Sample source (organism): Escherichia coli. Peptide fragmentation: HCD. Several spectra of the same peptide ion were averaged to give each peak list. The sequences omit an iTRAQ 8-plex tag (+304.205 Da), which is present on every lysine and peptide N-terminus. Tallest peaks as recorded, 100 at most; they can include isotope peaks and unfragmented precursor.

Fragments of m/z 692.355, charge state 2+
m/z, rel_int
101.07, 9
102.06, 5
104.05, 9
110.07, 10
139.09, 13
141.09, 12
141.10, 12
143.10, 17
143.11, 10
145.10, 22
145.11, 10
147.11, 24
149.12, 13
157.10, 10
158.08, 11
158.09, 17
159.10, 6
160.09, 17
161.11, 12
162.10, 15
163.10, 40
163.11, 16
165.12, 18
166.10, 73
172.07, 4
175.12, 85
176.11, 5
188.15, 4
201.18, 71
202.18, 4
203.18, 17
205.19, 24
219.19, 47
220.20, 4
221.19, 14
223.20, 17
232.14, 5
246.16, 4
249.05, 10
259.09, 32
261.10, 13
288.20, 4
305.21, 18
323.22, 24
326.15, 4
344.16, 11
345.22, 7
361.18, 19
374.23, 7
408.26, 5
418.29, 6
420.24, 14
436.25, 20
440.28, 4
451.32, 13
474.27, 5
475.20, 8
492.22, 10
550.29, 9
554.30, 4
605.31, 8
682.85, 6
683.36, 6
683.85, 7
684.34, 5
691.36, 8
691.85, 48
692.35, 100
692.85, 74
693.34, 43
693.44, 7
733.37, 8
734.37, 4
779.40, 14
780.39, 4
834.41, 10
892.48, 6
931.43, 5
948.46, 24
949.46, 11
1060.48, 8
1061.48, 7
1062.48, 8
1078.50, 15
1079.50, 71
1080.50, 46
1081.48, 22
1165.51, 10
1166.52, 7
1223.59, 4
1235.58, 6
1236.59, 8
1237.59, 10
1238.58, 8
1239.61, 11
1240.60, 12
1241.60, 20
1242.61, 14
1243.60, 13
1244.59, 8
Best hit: MNTQLMGER - 0.99
PTMs: only the fixed ones
Elemental formula: C49[13C]7H98N17[15N]O18S2
Intensity explained: 31%
Backbone bonds with an ion: 7 of 8
Order taken from the database: G7-E8
Labelled peaks: 101.07 = immonium Q; 102.06 = immonium E; 104.05 = immonium M; 158.09 = y1-NH3; 175.12 = y1; 305.21 = intact tag; 344.16 = y3-NH3; 361.18 = y3; 408.26 = a1; 436.25 = b1; 475.20 = y4-NH3; 492.22 = y4; 550.29 = b2; 605.31 = y5; 683.36 = parent-H2O++; 683.85 = parent-NH3++; 692.35 = parent++; 692.85 = parent++ isotope; 733.37 = y6; 734.37 = y6 isotope; 779.40 = b4; 780.39 = b4 isotope; 834.41 = y7; 892.48 = b5; 931.43 = y8-NH3; 948.46 = y8; 949.46 = y8 isotope